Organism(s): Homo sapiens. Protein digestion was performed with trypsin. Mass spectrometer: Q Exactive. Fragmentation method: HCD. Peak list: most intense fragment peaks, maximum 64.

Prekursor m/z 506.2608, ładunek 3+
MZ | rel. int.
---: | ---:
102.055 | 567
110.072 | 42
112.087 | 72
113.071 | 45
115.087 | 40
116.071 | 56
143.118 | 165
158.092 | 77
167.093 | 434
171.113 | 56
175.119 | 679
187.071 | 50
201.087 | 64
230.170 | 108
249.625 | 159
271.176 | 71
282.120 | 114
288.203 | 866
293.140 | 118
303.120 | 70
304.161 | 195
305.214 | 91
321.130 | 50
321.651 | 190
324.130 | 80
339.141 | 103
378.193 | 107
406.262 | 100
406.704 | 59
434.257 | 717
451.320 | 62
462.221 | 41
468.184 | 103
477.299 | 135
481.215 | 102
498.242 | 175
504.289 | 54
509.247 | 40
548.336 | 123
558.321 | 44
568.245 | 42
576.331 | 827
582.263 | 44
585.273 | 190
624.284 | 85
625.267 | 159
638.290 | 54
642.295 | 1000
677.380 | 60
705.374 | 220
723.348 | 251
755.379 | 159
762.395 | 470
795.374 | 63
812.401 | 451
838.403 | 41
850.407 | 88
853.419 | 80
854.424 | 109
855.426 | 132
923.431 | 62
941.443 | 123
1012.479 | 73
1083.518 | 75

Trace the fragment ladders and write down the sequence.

A neutral mass of 1515.761 Da follows from the precursor at m/z 506.2608 with charge 3+.

y series read C-terminus first; origin at water plus a proton (19.018):
y(n) 498.242: +479.224 = a stretch that the mass alone does not identify
y(n) 585.273: +87.031 = S
y(n) 642.295: +57.022 = G
y(n) 755.379: +113.084 = L/I
y(n) 812.401: +57.022 = G
y(n) 941.443: +129.042 = E
y(n) 1012.479: +71.036 = A
y(n) 1083.518: +71.039 = A
How far from the last y ion to MH+? 433.25 = E with the terminal +304.21

b ladder from the N-terminus, baseline proton = 1.007:
b1 434.257: +433.250 = E with the terminal +304.21
b3 576.331: +142.074 = a mass that would fit A + A
b4 705.374: +129.043 = E
b5 762.395: +57.021 = G

Reading, N- to C-terminus: [TMTpro]-EAAEGLGS[gap 479.224] (unresolved stretches are given as masses). L is written for L/I.

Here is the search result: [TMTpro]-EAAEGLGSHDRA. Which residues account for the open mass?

479.224 Da is HDRA, whose residues add up to 479.224.
Its calculated mass is 1515.760 Da, and the precursor gives 1515.761.

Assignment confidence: high, 99%
Peak labels:
498.242,y4
249.625,y4(2+)
585.273,y5
293.140,y5(2+)
642.295,y6
321.651,y6(2+)
755.379,y7
378.193,y7(2+)
812.401,y8
406.704,y8(2+)
941.443,y9
1012.479,y10
1083.518,y11
434.257,b1
576.331,b3
705.374,b4
762.395,b5
481.215,y4-NH3
568.245,y5-NH3
624.284,y6-H2O
625.267,y6-NH3
795.374,y8-NH3
923.431,y9-H2O
462.221,y9-H2O(2+)
558.321,b3-H2O
406.262,a1
477.299,a2
548.336,a3
677.380,a4
143.118,internal GL-CO
171.113,internal GL
187.071,internal EG
201.087,internal AE
282.120,internal GSH
102.055,immonium E
110.072,immonium H
112.087,immonium R-NH3
305.214,tag ion